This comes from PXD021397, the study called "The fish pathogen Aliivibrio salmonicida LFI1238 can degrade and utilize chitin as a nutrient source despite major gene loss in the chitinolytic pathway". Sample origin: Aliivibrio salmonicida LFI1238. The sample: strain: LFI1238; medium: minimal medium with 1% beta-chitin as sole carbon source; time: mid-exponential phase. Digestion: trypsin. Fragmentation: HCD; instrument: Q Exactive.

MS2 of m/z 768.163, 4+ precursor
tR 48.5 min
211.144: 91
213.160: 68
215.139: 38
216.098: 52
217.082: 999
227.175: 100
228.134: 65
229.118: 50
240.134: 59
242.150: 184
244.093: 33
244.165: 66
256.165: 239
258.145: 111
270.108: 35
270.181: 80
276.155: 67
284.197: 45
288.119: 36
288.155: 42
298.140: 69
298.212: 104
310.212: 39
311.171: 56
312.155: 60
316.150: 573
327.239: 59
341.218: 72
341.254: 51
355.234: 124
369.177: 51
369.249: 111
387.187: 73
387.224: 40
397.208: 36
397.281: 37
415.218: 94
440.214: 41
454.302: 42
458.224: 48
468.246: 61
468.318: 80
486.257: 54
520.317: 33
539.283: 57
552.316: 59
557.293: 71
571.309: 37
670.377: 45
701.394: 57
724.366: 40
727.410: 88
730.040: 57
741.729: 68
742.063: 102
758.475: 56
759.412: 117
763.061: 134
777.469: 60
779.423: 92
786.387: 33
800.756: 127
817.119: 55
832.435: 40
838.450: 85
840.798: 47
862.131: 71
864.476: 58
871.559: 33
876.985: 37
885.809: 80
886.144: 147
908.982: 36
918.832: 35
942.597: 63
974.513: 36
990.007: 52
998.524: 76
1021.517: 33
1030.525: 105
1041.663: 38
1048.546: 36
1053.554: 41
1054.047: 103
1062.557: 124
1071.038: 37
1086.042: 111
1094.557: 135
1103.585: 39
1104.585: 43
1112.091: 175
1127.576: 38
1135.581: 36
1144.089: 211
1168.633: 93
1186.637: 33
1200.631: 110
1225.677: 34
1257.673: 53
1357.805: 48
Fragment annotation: LV internal (213.160), NE-CO internal (216.098), b2+ (217.082), LL internal (227.175), VQ internal (228.134), EV internal (229.118), VAA internal (242.150), NE internal (244.093), AAL internal (256.165), y2-H2O+ (258.145), VVA internal (270.181), y2+ (276.155), a3+ (288.155), b3-H2O+ (298.140), ALL internal (298.212), b3+ (316.150), LVQ internal (341.218), VAAL internal (355.234), AALL internal (369.249), a4+ (387.224), b4-H2O+ (397.208), ALLV internal (397.281), b4+ (415.218), LLVQ internal (454.302), b5-H2O+ (468.246), b5+ (486.257), y10-CH4SO++ (520.317), b6-H2O+ (539.283), y10++ (552.316), b6+ (557.293), b7+ (670.377), y13-CH4SO++ (727.410), y19+++ (730.040), y13++ (759.412), y20+++ (763.061), y21+++ (800.756), y22+++ (838.450), y23+++ (862.131), y16-CH4SO++ (876.985), y24+++ (885.809), y24+++ isotope (886.144), y16++ (908.982), y25+++ (918.832), y18-CH4SO++ (998.524), y18-H2O++ (1021.517), y18++ (1030.525), y19-CH4SO++ (1062.557), y19-NH3++ (1086.042), y19++ (1094.557), y20-CH4SO++ (1112.091), y20-NH3++ (1135.581), y20++ (1144.089), y21-CH4SO++ (1168.633), y21++ (1200.631)
Assignment: SEVVAALLVQNEALDEREIRGM[Oxidation]LGALEK (confidence 90%)
Formula: C131H225N37O45S
Intensity explained: 71%
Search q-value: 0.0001
Protein match: Polyribonucleotide nucleotidyltransferase (pnp, B6ENE6)
Measured neutral mass: 3068.623 Da
Residues the ladder does not order: S1-E2, N11-E12, A13-D15, E16-E18, I19-L26, E27-K28